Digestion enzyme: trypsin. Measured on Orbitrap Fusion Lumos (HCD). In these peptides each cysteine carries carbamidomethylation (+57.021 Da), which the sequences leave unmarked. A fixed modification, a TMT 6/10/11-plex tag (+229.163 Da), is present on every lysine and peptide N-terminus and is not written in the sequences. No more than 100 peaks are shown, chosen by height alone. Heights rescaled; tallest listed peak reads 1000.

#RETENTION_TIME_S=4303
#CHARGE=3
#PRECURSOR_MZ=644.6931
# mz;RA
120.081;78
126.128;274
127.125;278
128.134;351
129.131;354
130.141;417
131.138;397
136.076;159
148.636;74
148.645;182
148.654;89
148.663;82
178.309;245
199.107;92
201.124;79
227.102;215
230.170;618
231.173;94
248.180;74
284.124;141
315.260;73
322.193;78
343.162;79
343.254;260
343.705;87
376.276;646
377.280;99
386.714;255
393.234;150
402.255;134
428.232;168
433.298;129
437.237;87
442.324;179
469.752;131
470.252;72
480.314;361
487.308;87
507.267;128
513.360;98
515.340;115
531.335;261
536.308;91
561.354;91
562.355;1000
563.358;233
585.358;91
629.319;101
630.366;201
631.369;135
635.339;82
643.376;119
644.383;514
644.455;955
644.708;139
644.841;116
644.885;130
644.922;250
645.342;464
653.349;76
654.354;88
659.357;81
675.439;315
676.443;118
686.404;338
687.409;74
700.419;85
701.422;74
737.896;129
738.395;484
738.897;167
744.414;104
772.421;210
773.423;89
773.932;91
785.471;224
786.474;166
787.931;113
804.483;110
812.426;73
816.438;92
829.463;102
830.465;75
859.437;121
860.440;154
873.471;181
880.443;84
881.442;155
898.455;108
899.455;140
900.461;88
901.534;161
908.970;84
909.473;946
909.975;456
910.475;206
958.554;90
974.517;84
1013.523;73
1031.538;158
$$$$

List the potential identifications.
IHYETTGPEIWK
Estimated confidence: 0.99

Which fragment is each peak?
reporter = 126.128, reporter = 127.125, reporter = 128.134, reporter = 129.131, reporter = 130.141, reporter = 131.138, imm(Y) = 136.076, cleaved tag = 230.170, cleaved tag M+1 = 231.173, internal GPE = 284.124, a1 = 315.260, b3^2 = 322.193, b1 = 343.254, y1 = 376.276, y1 M+1 = 377.280, b4^2 = 386.714, b5-H2O^2 = 428.232, b5^2 = 437.237, b2 = 480.314, b7-H2O^2 = 507.267, y2 = 562.355, y2 M+1 = 563.358, b9^2 = 629.319, y3 = 675.439, y3 M+1 = 676.443, b4 = 772.421, b4 M+1 = 773.423, y4-H2O = 786.474, y4 = 804.483, b5 = 873.471, y5 = 901.534, y6 = 958.554, b6 = 974.517, b7-H2O = 1013.523, b7 = 1031.538

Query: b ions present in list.
b1, b2, b3, b4, b5, b6, b7 and b9.

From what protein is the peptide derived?
Cysteine synthase 1 (OASA1, P47998), residues 156 to 167; number of other genes with the same peptide: 4.

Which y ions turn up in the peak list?
y1, y2, y3, y4, y5 and y6.

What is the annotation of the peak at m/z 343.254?
Ion: b1. m/z: 343.254. Corresponds to the first residue (I), charge 1+.